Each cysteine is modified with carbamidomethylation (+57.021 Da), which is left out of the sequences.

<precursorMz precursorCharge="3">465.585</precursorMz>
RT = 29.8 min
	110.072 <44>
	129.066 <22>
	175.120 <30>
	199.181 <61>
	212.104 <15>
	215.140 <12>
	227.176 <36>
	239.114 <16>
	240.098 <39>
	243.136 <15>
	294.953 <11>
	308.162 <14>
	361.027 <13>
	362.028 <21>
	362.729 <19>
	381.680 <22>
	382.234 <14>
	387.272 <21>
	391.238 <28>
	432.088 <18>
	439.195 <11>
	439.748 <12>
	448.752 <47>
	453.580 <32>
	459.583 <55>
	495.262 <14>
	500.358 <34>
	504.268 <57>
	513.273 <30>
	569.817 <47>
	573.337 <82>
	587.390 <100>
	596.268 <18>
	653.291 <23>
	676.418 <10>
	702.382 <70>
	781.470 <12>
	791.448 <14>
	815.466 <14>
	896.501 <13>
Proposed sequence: QQLEDGHSLVIR [very strong, 99%]
Formula: C59H99N19O20
Theoretical neutral mass: 1393.7314 Da
Bond coverage: 9 of 11
Taxon: Homo sapiens
Neutral mass: 1393.733 Da
Fragment annotation: 587.390 -> y5+ | 504.268 -> y9-H2O++ | 459.583 -> p-H2O+++ | 448.752 -> y8++ | 569.817 -> y10++ | 110.072 -> imm H | 240.098 -> b2-NH3+ | 500.358 -> y4+ | 513.273 -> y9++ | 175.120 -> y1+ | 391.238 -> y7++ | 653.291 -> b6-H2O+ | 387.272 -> y3+ | 362.729 -> y6++ | 596.268 -> b5-H2O+ | 239.114 -> b2-H2O+ | 243.136 -> LE internal | 382.234 -> y7-H2O++ | 896.501 -> y8+ | 215.140 -> LE-CO internal | 781.470 -> y7+ | 439.748 -> y8-H2O++ | 439.195 -> b8-H2O++

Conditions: The sample analysed here came from Homo sapiens. The peptide ions were fragmented by HCD.